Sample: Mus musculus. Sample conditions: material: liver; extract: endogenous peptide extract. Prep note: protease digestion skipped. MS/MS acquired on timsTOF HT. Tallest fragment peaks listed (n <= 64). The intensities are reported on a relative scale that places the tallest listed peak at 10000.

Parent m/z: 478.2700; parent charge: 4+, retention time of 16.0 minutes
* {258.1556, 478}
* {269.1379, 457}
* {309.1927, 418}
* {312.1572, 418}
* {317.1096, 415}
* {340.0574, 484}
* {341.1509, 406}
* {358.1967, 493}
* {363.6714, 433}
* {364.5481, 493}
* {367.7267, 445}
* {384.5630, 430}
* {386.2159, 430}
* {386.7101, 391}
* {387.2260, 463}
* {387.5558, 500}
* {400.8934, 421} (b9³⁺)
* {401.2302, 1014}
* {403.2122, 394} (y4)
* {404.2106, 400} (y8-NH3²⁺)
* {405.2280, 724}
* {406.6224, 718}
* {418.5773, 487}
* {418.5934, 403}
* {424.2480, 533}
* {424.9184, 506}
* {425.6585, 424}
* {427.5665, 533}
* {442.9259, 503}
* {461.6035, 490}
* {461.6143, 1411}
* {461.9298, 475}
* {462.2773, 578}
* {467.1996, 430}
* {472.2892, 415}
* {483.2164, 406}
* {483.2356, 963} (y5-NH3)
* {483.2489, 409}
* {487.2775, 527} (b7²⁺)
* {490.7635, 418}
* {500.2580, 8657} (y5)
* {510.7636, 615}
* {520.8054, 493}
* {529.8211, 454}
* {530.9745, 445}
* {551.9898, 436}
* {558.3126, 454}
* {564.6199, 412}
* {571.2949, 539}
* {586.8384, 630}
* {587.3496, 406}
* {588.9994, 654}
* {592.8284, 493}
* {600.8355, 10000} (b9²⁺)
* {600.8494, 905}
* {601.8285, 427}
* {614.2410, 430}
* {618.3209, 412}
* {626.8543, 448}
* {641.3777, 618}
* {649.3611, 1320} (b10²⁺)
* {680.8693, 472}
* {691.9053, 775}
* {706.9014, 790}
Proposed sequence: [Acetyl]-SQFKRQRINPLPGGRN (prob. 90%)
Precursor mass error: +6.0 ppm | Cleavages seen: 5 of 15 | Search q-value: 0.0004 | Taxon: Mus musculus | Order not shown by the fragments: S1-R7, I8-N9, G13-N16